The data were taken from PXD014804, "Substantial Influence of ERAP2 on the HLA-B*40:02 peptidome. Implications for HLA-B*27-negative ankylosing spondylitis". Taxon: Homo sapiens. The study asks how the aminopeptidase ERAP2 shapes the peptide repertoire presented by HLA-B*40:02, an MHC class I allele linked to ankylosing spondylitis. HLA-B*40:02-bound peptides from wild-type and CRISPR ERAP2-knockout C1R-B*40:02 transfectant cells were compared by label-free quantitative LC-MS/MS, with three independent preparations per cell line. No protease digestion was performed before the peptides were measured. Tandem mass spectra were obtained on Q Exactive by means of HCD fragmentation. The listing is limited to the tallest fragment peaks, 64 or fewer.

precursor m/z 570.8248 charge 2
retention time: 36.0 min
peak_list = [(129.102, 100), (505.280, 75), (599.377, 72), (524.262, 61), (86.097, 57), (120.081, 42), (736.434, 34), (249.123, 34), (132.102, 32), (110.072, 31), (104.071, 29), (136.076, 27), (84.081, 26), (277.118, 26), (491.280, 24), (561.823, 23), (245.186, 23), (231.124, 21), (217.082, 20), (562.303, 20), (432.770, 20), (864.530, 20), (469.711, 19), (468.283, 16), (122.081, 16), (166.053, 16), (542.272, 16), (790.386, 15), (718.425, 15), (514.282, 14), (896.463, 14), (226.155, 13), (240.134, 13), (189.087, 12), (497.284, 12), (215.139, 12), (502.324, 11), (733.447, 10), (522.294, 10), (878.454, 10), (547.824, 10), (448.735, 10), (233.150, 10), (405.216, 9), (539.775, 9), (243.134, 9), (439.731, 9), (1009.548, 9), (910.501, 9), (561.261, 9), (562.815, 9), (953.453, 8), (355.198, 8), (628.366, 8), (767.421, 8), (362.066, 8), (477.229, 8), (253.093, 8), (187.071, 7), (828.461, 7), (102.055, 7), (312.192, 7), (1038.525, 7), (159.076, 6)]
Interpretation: FEKHPKELI
Confidence: 99%
Close rivals: n/a
Formula: C54H85N13O14; Precursor mass error: +1.0 ppm; Matched intensity: 60%; Bond coverage: 7 of 8; Protein: Large ribosomal subunit protein mL51 (MRPL51, Q4U2R6); Organism: Homo sapiens
Peak assignments:
132.102: y1+
245.186: y2+
502.324: y4+
599.377: y5+
736.434: y6+
864.530: y7+
432.770: y7++
277.118: b2+
405.216: b3+
542.272: b4+
767.421: b6+
896.463: b7+
448.735: b7++
1009.548: b8+
505.280: b8++
718.425: y6-H2O+
524.262: b4-H2O+
878.454: b7-H2O+
439.731: b7-H2O++
249.123: a2+
561.823: p-H2O++
215.139: int EL-CO
226.155: int PK
243.134: int EL
355.198: int PKE
468.283: int PKEL
84.081: imm(K-NH3)
86.097: imm(L/I)
102.055: imm(E)
110.072: imm(H)
120.081: imm(F)